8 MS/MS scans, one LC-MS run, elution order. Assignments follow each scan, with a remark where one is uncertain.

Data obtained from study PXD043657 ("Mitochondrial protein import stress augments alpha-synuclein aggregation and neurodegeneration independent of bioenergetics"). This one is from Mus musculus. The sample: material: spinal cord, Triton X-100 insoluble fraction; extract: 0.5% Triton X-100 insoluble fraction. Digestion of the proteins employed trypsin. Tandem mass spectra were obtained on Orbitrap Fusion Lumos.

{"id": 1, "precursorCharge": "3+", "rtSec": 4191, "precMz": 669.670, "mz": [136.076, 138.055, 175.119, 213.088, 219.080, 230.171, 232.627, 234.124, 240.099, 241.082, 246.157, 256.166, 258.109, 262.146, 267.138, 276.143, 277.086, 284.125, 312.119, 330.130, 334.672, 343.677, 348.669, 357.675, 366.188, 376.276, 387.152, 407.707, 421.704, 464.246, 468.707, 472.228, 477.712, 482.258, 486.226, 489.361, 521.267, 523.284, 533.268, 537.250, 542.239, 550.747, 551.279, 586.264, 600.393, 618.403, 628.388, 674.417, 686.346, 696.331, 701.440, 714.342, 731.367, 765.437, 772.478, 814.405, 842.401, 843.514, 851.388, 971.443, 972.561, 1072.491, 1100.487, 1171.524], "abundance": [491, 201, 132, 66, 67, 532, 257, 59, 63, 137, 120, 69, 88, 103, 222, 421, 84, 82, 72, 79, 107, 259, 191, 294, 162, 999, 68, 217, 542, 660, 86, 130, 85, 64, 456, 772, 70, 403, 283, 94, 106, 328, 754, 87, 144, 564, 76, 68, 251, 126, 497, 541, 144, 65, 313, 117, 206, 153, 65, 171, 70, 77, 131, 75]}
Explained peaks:
- y1 +K[TMT6plex], 376.276
- y2 +L, 489.361
- y3 +E, 618.403
- y4 +M[Oxidation], 765.437
- b2 +[TMT6plex]-D[Dehydrated]H, 464.246
- b2^2, 232.627
- b3 +S, 551.279
- b3^2, 276.143
- b4 +Y, 714.342
- b4^2, 357.675
- b5 +Q, 842.401
- b5^2, 421.704
- b6 +E, 971.443
- b6^2, 486.226
- b7 +E, 1100.487
- b7^2, 550.747
- b8 +A, 1171.524
- b8^2, 586.264
- y3-H2O, 600.393
- y4-CH4SO, 701.440
- y5-CH4SO, 772.478
- y6-CH4SO, 843.514
- y7-CH4SO, 972.561
- b3-H2O, 533.268
- b3-H2O^2, 267.138
- b4-H2O, 696.331
- b4-H2O^2, 348.669
- b6-NH3^2, 477.712
- b7-NH3^2, 542.239
- a3, 523.284
- a4, 686.346
- a5, 814.405
- a7, 1072.491
- int AM[Oxidation], 219.080
- int QE-H2O, 240.099
- int QE, 258.109
- int M[Oxidation]E, 277.086
- int EEA-H2O, 312.119
- int EEA, 330.130
- int QEE, 387.152
- immonium Y, 136.076
- intact tag, 230.171
Top candidate: [TMT6plex]-D[Dehydrated]HSYQEEAAM[Oxidation]ELK[TMT6plex]
Assignment confidence: moderate, 80%
Alternative assignments: [TMT6plex]-DHS[Dehydrated]YQEEAAM[Oxidation]ELK[TMT6plex] - very weak, 10%
The site of the modification is ambiguous.
From protein: Myelin-oligodendrocyte glycoprotein (Mog, Q61885)
Species: Mus musculus

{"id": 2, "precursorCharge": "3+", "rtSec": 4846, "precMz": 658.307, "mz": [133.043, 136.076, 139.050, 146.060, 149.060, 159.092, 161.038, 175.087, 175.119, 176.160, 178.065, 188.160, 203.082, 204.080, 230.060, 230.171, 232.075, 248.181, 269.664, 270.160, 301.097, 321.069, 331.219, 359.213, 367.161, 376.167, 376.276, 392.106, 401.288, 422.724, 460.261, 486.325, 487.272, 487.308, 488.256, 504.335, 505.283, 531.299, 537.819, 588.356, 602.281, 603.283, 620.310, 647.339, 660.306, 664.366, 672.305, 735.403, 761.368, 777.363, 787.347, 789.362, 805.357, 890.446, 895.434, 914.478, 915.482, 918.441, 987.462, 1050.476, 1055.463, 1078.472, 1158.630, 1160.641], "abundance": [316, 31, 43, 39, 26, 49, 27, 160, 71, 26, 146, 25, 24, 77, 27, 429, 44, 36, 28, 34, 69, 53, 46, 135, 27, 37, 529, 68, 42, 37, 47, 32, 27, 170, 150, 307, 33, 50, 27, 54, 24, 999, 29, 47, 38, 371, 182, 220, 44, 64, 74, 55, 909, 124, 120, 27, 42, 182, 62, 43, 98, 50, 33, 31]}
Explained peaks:
- y1 +K[TMT6plex], 376.276
- y2 +Q, 504.335
- y3 +C[Carbamidomethyl], 664.366
- y4 +A, 735.403
- y5 +C[Carbamidomethyl], 895.434
- y6 +C[Carbamidomethyl], 1055.463
- b1 +[TMT6plex]-E, 359.213
- b2 +E, 488.256
- b3 +D, 603.283
- b4 +W[Oxidation], 805.357
- b5 +I, 918.441
- b6 +C[Carbamidomethyl], 1078.472
- y2-H2O, 486.325
- y2-NH3, 487.308
- y3-NH3, 647.339
- b4-H2O, 787.347
- a1, 331.219
- a2, 460.261
- a4, 777.363
- a5, 890.446
- a6, 1050.476
- int C[Carbamidomethyl]A-CO, 204.080
- int C[Carbamidomethyl]A, 232.075
- int C[Carbamidomethyl]C[Carbamidomethyl], 321.069
- int C[Carbamidomethyl]C[Carbamidomethyl]A, 392.106
- immonium C(cam), 133.043
- immonium W, 159.092
- intact tag, 230.171
Top candidate: [TMT6plex]-EEDW[Oxidation]IC[Carbamidomethyl]C[Carbamidomethyl]AC[Carbamidomethyl]QK[TMT6plex]
Assignment confidence: moderate, 75%

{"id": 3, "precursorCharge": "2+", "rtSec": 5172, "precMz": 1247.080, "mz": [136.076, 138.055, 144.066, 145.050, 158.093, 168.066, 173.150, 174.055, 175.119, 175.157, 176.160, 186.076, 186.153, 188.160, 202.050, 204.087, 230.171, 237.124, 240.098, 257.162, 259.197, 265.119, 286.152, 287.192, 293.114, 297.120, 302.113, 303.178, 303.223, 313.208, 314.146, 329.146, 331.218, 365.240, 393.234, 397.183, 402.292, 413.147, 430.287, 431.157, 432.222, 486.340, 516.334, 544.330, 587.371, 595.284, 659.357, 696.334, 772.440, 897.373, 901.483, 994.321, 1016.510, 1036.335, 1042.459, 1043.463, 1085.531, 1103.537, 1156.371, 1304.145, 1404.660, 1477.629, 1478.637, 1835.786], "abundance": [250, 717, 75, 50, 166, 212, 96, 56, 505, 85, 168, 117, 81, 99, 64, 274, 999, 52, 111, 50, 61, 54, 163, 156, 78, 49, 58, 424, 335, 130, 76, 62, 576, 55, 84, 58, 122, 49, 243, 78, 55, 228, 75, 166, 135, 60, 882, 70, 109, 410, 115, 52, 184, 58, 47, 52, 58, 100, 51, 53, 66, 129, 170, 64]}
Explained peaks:
- y1 +R, 175.119
- y2 +Q, 303.178
- y3 +E, 432.222
- y4 +Y, 595.284
- y5 +T, 696.334
- y7 +QW[Dioxidation], 1042.459
- y11, 1477.629
- b1 +[TMT6plex]-T, 331.218
- b2 +V, 430.287
- b3 +N, 544.330
- b4 +D, 659.357
- b5 +L, 772.440
- b6 +E, 901.483
- b7 +D, 1016.510
- b8 +S, 1103.537
- y1-NH3, 158.093
- y2-NH3, 286.152
- y6-NH3, 897.373
- b8-H2O, 1085.531
- a1, 303.223
- a2, 402.292
- a3, 516.334
- int TY-CO, 237.124
- int TY, 265.119
- int YE, 293.114
- int GQQ, 314.146
- int VND, 329.146
- immonium Y, 136.076
- intact tag, 230.171
- y7 13C, 1043.463
- y11 13C, 1478.637
Top candidate: [TMT6plex]-TVNDLEDSYGQQW[Dioxidation]TYEQR
Assignment confidence: strong, 90%
Monoisotopic mass: 2492.1295 Da
Matched intensity: 64%
Cleavages seen: 14 of 17
From protein: Sodium/potassium-transporting ATPase subunit alpha-3 (Atp1a3, Q6PIC6)
Species: Mus musculus

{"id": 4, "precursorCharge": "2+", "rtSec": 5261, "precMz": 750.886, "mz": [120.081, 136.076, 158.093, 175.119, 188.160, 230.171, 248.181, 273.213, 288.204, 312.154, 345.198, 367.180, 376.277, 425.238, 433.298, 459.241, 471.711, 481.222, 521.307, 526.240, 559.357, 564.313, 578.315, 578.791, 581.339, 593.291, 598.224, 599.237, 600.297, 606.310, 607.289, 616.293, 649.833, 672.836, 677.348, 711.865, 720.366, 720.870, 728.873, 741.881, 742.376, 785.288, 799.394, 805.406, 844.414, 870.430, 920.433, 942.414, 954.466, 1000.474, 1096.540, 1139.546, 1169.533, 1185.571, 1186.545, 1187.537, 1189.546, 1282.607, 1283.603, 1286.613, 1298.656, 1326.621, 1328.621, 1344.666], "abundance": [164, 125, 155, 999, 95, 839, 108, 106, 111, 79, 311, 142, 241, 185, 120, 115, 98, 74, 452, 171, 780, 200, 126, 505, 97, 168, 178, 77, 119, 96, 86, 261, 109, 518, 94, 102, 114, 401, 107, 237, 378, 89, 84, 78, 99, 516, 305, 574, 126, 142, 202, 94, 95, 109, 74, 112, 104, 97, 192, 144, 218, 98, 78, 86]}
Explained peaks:
- y1 +R, 175.119
- y2 +L, 288.204
- y5 +LGT, 559.357
- y10^2, 578.791
- b1 +[TMT6plex]-D, 345.198
- b2 +N, 459.241
- b3 +F, 606.310
- b4 +A, 677.348
- b5 +Q, 805.406
- b6 +D[Cation:Na], 942.414
- y1-NH3, 158.093
- y10-NH3, 1139.546
- a3, 578.315
- parent-H2O^2, 741.881
- parent-NH3^2, 742.376
- immonium F, 120.081
- intact tag, 230.171
Top candidate: [TMT6plex]-DNFAQDLGTLR with a sodium ion in place of a proton (+21.982 Da); the site is not settled
Assignment confidence: strong, 90%
From protein: Glial fibrillary acidic protein (Gfap, P03995)
Species: Mus musculus

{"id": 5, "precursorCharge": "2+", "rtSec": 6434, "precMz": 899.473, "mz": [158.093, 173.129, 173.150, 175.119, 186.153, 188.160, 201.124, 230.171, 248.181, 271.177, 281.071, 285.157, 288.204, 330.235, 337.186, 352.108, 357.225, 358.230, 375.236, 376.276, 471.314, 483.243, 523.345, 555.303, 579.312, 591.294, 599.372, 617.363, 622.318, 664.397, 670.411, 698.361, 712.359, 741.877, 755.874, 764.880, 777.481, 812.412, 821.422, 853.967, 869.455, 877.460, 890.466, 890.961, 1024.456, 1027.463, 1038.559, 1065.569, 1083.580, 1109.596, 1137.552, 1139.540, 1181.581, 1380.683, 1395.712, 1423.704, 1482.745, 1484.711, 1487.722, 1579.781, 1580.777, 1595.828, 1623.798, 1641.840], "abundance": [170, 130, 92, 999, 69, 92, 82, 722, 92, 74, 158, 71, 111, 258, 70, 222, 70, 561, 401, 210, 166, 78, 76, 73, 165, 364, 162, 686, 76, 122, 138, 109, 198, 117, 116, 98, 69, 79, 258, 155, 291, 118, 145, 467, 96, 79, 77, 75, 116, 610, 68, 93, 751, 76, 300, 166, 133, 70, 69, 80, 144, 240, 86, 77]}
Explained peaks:
- y1 +R, 175.119
- y2 +L, 288.204
- y3 +S, 375.236
- y5 +LE, 617.363
- b1 +[TMT6plex]-Q, 358.230
- b2 +L, 471.314
- b3 +Q, 599.372
- b4 +A, 670.411
- b8, 1181.581
- b10 +LE, 1423.704
- y1-NH3, 158.093
- y2-NH3, 271.177
- y3-H2O, 357.225
- a1, 330.235
- a10, 1395.712
- parent-H2O^2, 890.466
- parent-NH3^2, 890.961
- int SL-CO, 173.129
- int SL, 201.124
- intact tag, 230.171
Top candidate: [TMT6plex]-QLQALTC[Carbamidomethyl]DLESLR and a sodium ion in place of a proton (+21.982 Da), position not fixed by the fragments
Assignment confidence: strong, 90%
From protein: Glial fibrillary acidic protein (Gfap, P03995)
Species: Mus musculus

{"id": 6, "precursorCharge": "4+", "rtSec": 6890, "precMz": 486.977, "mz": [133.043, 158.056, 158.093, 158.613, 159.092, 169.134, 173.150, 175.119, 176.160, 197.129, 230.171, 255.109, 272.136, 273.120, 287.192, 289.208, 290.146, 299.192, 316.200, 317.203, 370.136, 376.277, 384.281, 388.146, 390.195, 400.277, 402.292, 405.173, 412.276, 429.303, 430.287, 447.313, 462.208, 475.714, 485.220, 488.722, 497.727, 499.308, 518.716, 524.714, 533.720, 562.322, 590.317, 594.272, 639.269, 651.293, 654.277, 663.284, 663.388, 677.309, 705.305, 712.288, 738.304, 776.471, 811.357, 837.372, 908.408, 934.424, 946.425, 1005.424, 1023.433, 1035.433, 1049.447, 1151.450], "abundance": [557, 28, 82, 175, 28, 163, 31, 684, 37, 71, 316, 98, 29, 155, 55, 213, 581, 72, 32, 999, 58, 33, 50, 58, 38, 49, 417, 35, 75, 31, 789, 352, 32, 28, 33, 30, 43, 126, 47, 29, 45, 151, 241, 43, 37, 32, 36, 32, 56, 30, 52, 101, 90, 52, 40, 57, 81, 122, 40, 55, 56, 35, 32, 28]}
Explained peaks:
- y1 +R, 175.119
- y2 +D, 290.146
- b1 +[TMT6plex]-S, 317.203
- b2 +L, 430.287
- b3 +C[Carbamidomethyl], 590.317
- y1-NH3, 158.093
- y2-H2O, 272.136
- y2-NH3, 273.120
- b2-H2O, 412.276
- a1, 289.208
- a2, 402.292
- a3, 562.322
- int PV-CO, 169.134
- int PV, 197.129
- immonium C(cam), 133.043
- immonium W, 159.092
- intact tag, 230.171
Top candidate: [TMT6plex]-SLC[Carbamidomethyl]PVSWVSAWDDR plus a calcium ion in place of two protons (+37.947 Da), site not determined
Assignment confidence: weak, 40%

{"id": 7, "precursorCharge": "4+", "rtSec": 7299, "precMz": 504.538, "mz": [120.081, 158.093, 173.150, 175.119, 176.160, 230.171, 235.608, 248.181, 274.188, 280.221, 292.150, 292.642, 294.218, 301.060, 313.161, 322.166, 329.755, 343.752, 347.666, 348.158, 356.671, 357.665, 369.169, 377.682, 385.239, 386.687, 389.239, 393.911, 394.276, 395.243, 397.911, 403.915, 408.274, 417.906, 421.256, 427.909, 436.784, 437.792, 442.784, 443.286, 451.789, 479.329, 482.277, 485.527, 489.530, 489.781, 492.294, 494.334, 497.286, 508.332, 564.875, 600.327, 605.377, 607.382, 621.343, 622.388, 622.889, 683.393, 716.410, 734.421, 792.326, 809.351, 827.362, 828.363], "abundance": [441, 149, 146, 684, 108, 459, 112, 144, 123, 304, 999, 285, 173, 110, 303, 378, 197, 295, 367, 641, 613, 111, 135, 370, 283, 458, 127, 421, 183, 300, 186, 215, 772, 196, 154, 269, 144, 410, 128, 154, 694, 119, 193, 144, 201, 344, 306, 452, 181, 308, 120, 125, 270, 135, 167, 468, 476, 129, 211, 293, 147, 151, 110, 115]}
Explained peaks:
- y1 +R, 175.119
- y2 +V, 274.188
- y3 +F, 421.256
- y4 +A, 492.294
- y5 +L, 605.377
- y6^2 +E[Cation:Ca], 386.687
- b1^2 +[TMT6plex]-K[TMT6plex], 294.218
- b2^2 +V, 343.752
- b3^2 +E, 408.274
- b4^2 +S, 451.789
- b5^2 +L, 508.332
- b6^2 +L, 564.875
- b7^2 +D, 622.388
- y1-NH3, 158.093
- y6-H2O^2, 377.682
- b4-H2O^2, 442.784
- immonium F, 120.081
- intact tag, 230.171
- b7^2 13C, 622.889
Top candidate: [TMT6plex]-K[TMT6plex]VESLLDELAFVR, carrying a calcium ion in place of two protons (+37.947 Da) at an undetermined site
Assignment confidence: strong, 90%
From protein: Alpha-internexin (Ina, P46660)
Species: Mus musculus

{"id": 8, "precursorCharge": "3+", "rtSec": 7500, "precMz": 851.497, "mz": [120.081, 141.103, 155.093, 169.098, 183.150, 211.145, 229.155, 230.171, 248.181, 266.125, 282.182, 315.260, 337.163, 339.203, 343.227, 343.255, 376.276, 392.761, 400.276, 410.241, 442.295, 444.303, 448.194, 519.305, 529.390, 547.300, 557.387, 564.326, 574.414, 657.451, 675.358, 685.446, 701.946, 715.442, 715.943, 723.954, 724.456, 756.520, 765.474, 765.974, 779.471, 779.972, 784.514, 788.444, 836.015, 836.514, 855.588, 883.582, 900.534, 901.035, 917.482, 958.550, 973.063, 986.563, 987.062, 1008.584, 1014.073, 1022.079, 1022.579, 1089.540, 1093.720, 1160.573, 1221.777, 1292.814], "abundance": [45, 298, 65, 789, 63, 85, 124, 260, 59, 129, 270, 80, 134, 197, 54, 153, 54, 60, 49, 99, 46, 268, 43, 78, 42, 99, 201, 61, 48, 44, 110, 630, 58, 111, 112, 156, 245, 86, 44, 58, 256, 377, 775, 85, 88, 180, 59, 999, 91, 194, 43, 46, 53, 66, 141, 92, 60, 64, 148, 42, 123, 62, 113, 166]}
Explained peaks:
- y2 +LP, 229.155
- b1 +[TMT6plex]-L, 343.255
- b2 +T, 444.303
- b3 +I, 557.387
- b4 +Q, 685.446
- b5 +V, 784.514
- b6 +V, 883.582
- b8 +PI, 1093.720
- b9 +Q, 1221.777
- b10 +A, 1292.814
- b11^2 +H, 715.442
- b12^2 +Q, 779.471
- b13^2 +I, 836.015
- b14^2 +E, 900.534
- b16^2 +N[Deamidated]G, 986.563
- b17^2 +A, 1022.079
- y2-H2O, 211.145
- y3-H2O, 282.182
- a1, 315.260
- a3, 529.390
- a4, 657.451
- a5, 756.520
- a6, 855.588
- int PA-CO, 141.103
- int PA, 169.098
- int HQ, 266.125
- int QAH, 337.163
- int PIQ, 339.203
- int PIQA, 410.241
- int PIQAH, 547.300
- int PIQAHQ, 675.358
- intact tag, 230.171
- b11^2 13C, 715.943
- b12^2 13C, 779.972
- b14^2 13C, 901.035
- b16^2 13C, 987.062
- b17^2 13C, 1022.579
Top candidate: [TMT6plex]-LTIQVVPIQAHQIEN[Deamidated]GALPALP
Assignment confidence: very strong, 98%
Monoisotopic mass: 2551.4577 Da
Matched intensity: 80%
Cleavages seen: 16 of 21
From protein: Isoform 2 of Glial fibrillary acidic protein (Gfap, P03995-2)
Species: Mus musculus